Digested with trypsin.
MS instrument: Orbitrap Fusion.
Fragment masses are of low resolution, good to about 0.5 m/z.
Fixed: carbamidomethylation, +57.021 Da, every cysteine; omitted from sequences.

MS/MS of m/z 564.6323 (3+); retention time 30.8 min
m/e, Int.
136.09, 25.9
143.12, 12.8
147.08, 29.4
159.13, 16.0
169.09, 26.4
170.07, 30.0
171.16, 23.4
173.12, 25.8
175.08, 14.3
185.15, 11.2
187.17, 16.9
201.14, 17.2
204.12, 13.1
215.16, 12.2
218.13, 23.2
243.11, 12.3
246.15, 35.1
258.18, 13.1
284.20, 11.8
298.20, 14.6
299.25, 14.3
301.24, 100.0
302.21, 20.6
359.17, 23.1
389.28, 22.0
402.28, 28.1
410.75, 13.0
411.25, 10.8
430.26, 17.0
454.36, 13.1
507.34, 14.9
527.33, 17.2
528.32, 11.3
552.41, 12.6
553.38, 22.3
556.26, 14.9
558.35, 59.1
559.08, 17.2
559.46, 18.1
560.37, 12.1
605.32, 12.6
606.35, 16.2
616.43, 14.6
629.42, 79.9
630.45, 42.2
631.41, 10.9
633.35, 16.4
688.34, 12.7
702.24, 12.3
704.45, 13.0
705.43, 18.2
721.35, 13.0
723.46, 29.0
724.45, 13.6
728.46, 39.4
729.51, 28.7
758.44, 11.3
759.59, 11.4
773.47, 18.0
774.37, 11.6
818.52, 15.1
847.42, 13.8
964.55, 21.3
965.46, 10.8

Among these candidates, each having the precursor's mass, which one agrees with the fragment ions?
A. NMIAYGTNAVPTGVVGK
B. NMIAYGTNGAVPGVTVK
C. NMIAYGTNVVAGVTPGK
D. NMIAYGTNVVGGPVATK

NMIAYGTNVVAGVTPGK, option C.

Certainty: 0.99
Ion assignments:
immonium Y 136.09
y1 147.08
y2-NH3 187.17
y2 204.12
a2 218.13
b2 246.15
y3-NH3 284.20
y3 301.24
b3 359.17
y4 402.28
b4 430.26
y6 558.35
y7 629.42
y7 13C 630.45
b6-NH3 633.35
y8 728.46
b16^2 773.47
b8-H2O 847.42
b9 964.55
b9 13C 965.46